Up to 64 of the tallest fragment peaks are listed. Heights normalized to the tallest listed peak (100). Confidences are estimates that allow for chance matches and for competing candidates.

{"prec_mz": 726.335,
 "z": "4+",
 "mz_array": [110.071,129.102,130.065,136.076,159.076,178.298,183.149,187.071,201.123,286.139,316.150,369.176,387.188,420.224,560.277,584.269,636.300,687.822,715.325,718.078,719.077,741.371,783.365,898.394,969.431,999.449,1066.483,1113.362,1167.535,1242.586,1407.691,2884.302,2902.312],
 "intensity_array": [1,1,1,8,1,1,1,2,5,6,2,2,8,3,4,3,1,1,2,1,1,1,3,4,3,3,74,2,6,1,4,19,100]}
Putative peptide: (cam)-EVKSQMTETRESLSSYEHSASAEMK (unlikely); or E(cam)VKSQMTETRESLSSYEHSASAEMK (unlikely)
These differ only in where the modification sits.
Annotation under the best match:
110.071 imm. H
129.102 y1-H2O
136.076 imm. Y
159.076 a1
187.071 b1
286.139 b2
584.269 b15(3+)
636.300 y6
2902.312 precursor

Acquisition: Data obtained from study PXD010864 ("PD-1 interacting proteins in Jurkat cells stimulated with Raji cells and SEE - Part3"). Organism: Homo sapiens. Conditions of this sample: strain: Jurkat T cells with Raji B cells; material: cell lysate; extract: Strep-Tactin affinity purification of PD-1 complexes. Proteolytic enzyme: trypsin. MS/MS acquired on Orbitrap Fusion Lumos. Fragment peaks have been charge-reduced to 1+ wherever their charge could be determined.